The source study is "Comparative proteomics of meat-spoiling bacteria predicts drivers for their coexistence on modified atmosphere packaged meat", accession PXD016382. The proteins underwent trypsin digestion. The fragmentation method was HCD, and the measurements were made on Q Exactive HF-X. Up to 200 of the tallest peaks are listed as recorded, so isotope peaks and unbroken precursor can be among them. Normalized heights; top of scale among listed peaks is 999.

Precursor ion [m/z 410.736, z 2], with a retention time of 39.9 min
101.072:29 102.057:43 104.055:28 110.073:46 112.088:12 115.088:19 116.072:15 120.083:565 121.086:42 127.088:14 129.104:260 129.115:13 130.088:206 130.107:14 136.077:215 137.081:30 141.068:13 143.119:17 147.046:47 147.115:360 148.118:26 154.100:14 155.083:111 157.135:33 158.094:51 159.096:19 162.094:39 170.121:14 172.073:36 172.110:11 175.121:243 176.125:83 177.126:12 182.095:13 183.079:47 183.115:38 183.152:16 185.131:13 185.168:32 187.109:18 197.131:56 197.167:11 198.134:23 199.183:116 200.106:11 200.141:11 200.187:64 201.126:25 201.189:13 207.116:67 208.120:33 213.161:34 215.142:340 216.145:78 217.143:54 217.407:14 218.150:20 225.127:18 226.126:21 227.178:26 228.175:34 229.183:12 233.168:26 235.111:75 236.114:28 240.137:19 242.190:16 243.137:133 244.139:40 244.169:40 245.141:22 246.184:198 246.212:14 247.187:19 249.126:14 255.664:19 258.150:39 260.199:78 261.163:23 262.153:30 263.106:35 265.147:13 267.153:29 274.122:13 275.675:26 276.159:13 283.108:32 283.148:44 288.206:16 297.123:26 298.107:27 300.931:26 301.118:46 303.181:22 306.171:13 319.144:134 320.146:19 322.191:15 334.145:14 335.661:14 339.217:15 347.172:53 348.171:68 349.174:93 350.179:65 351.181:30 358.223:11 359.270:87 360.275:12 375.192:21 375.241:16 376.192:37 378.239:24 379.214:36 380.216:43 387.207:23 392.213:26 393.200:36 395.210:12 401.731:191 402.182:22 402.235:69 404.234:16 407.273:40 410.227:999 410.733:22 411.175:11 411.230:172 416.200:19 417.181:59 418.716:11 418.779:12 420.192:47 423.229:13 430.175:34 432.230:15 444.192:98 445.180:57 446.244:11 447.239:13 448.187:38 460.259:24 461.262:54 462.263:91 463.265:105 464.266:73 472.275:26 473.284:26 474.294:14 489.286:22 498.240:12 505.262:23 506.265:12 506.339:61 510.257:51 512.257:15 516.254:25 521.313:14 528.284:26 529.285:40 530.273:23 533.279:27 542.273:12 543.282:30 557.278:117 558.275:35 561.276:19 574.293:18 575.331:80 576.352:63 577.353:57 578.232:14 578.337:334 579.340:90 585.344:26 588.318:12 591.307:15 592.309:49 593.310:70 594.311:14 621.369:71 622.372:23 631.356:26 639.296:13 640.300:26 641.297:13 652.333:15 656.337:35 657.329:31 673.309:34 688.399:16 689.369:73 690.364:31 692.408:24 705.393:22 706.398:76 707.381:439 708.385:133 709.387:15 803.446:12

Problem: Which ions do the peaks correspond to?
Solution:
147.115	y1
260.199	y2
407.273	y3
521.313	y4
261.163	y4(2+)
578.337	y5
707.381	y6
243.137	b2
561.276	b5
129.104	y1-H2O
130.088	y1-NH3
242.190	y2-H2O
689.369	y6-H2O
225.127	b2-H2O
657.329	b6-NH3
215.142	a2
533.279	a5
401.731	precursor-H2O(2+)
283.108	internal EGN-H2O
301.118	internal EGN
319.144	internal GNF
432.230	internal GNFL
448.187	internal EGNF
102.057	imm(E)
120.083	imm(F)
121.086	imm(F) M+1
130.107	y1-H2O M+1
148.118	y1 M+1
216.145	a2 M+1
244.139	b2 M+1
320.146	internal GNF M+1
402.235	precursor-H2O(2+) M+1
579.340	y5 M+1
708.385	y6 M+1
709.387	y6 M+2

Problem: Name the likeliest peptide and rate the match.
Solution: IEGNFLK (99%)

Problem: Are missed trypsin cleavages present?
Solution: No, none.

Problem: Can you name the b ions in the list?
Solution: b2 and b5.